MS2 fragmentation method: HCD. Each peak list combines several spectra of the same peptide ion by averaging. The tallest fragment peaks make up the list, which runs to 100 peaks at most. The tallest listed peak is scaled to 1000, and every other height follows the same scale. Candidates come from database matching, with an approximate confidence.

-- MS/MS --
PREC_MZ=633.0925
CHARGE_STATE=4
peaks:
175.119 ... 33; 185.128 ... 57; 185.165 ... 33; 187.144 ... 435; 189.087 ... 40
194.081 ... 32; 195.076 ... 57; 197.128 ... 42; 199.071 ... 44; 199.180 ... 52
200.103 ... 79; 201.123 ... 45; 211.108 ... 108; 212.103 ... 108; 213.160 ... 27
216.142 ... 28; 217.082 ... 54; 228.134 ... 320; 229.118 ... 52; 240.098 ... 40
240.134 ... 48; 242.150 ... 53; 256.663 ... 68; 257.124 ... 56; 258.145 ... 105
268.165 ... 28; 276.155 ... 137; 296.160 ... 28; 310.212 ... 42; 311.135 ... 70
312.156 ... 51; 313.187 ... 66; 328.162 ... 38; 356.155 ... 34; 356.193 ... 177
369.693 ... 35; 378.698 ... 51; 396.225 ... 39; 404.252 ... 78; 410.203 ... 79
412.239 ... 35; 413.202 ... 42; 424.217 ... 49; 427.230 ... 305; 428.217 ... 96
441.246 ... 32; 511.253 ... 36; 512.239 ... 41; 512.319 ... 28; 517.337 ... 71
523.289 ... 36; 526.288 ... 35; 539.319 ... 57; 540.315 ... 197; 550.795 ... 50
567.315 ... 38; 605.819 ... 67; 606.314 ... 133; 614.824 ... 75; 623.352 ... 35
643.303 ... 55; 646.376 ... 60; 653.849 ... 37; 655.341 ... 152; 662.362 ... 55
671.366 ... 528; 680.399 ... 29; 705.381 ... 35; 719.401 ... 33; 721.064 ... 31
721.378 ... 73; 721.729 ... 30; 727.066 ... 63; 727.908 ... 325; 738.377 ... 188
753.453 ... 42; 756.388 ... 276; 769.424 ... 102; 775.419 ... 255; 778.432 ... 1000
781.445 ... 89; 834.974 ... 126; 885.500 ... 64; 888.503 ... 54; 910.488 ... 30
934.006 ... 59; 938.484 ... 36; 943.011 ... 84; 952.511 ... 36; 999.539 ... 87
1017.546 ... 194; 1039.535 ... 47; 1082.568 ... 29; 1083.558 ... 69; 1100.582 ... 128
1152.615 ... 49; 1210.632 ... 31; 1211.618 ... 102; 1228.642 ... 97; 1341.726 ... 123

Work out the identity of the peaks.
276.155 (y2 +EK); 404.252 (y3 +K); 517.337 (y4 +L); 646.376 (y5 +E); 775.419 (y6 +E); 888.503 (y7 +I); 1017.546 (y8 +E); 228.134 (b2 +VQ); 356.193 (b3 +Q); 427.230 (b4 +A); 540.315 (b5 +I); 655.341 (b6 +D); 756.388 (b7 +T); 258.145 (y2-H2O); 999.539 (y8-H2O); 211.108 (b2-NH3); 410.203 (b4-NH3); 523.289 (b5-NH3); 738.377 (b7-H2O); 952.511 (b9-H2O); 512.319 (a5); 313.187 (QAI internal); 328.162 (QQA internal); 428.217 (QAID internal); 441.246 (QQAI internal)

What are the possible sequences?
VQQAIDTITLLQM(cam)EIEELKEK
Assignment confidence: 99%
Not ruled out: none found

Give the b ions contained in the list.
b2, b3, b4, b5, b6 and b7.

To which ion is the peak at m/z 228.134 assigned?
The ion b2 accounts for m/z 228.134: the first 2 residues (VQ), charge 1+.